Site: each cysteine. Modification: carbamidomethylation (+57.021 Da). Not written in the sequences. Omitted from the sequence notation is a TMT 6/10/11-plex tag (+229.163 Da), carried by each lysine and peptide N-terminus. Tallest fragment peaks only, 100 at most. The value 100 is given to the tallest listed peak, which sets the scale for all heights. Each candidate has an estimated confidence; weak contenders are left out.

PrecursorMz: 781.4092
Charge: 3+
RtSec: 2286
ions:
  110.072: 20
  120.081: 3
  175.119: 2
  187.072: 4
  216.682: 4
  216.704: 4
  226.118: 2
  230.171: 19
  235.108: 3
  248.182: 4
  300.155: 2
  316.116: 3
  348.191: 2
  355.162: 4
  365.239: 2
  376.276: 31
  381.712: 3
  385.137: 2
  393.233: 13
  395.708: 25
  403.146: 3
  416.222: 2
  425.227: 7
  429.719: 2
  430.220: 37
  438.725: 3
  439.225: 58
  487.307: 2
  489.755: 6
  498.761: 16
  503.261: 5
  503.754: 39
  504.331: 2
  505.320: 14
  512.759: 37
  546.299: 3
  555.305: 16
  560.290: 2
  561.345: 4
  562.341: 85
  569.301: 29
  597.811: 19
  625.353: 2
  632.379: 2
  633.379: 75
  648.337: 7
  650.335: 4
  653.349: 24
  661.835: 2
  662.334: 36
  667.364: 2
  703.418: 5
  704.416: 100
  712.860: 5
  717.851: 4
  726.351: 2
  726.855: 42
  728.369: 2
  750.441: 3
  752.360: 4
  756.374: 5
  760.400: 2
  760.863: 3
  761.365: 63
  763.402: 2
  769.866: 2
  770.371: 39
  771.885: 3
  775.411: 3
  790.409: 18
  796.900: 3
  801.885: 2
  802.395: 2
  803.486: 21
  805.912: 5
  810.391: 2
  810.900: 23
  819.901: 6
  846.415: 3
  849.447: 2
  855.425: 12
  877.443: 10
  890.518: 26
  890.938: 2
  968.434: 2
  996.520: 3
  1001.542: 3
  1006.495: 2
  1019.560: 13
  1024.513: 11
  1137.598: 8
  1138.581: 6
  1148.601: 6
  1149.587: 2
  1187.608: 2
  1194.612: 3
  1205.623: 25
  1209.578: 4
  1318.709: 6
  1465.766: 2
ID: YPYHSFIGEESVAAGEK (0.99)
Modifications: only the fixed ones; Elemental formula: C102[13C]8H162N22[15N]2O32; Calculated monoisotopic mass: 2341.1996 Da; Mass error: +2.6 ppm; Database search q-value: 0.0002; Observed mass: 2341.206 Da
Labelled peaks: 704.416 y5 | 562.341 y3 | 633.379 y4 | 761.365 b11-H2O++ | 439.225 b5++ | 726.855 b10++ | 770.371 b11++ | 503.754 b6-H2O++ | 512.759 b6++ | 430.220 b5-H2O++ | 662.334 b9++ | 376.276 y1 | 569.301 b7++ | 890.518 y7 | 1205.623 y10 | 395.708 b4++ | 653.349 b3 | 810.900 b12-H2O++ | 803.486 y6 | 110.072 imm. H | 597.811 b8++ | 230.171 intact tag | 790.409 b4 | 505.320 y2 | 393.233 b1 | 1019.560 y8 | 855.425 b13++ | 1024.513 b6 | 877.443 b5 | 1137.598 b7 | 1148.601 y9 | 1318.709 y11 | 819.901 b12++ | 187.072 internal GE | 717.851 b10-H2O++ | 775.411 precursor-H2O+++ | 120.081 imm. F | 846.415 b13-H2O++ | 996.520 a6 | 316.116 internal GEE | 403.146 internal GEES | 235.108 internal SF | 1001.542 y8-H2O | 1194.612 b8 | 1187.608 y10-H2O | 625.353 a3 | 300.155 internal IGE | 849.447 a5 | 365.239 a1 | 487.307 y2-H2O | 1465.766 y12 | 1006.495 b6-H2O | 348.191 internal SFI | 890.938 b14++

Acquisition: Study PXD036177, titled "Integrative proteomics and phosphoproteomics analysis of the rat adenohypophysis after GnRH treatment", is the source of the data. Derived from Rattus norvegicus. Sample conditions: material: adenohypophysis; multiplexed conditions: negative control and GnRH (gonadorelin) treated. Protease used: trypsin. The measurements used Q Exactive HF as the mass spectrometer and HCD for fragmentation.